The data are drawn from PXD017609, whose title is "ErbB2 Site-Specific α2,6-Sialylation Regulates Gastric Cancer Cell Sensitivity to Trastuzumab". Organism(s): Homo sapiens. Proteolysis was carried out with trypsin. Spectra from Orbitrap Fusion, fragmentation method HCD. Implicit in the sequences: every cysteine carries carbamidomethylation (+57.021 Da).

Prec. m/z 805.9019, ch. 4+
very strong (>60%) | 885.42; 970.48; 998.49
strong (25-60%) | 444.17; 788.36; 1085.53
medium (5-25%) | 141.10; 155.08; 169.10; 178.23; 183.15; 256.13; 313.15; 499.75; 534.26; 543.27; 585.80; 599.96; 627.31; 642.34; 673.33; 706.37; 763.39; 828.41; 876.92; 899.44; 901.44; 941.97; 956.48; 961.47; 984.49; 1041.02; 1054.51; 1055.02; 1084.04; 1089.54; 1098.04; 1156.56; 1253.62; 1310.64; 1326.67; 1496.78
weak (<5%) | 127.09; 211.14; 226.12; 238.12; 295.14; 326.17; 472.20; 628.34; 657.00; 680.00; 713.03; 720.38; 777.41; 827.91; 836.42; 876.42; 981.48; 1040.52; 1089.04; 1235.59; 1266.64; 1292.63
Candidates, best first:
* M(ox)ARD(-h2o)PQRFVVIQNEDLGPASPLDSTFYR [0.35]
* other [0.65]
Measured neutral mass: 3219.578 Da
Ions assigned: 673.33 [y5], 788.36 [y6], 901.44 [y7], 998.49 [y8], 499.75 [y8^2], 1085.53 [y9], 543.27 [y9^2], 1156.56 [y10], 1253.62 [y11], 627.31 [y11^2], 1310.64 [y12], 1326.67 [y23^2], 472.20 [b4], 720.38 [b12^2], 777.41 [b13^2], 899.44 [b15^2], 599.96 [b15^3], 984.49 [b17^2], 534.26 [y9-H2O^2], 1235.59 [y11-H2O], 1292.63 [y12-H2O], 155.08 [b2-CH4SO], 141.10 [internal PA-CO], 169.10 [internal PA], 183.15 [internal PL-CO], 211.14 [internal PL], 226.12 [internal PQ], 238.12 [internal PAS-H2O], 256.13 [internal PAS], 313.15 [internal GPAS], 326.17 [internal PLD]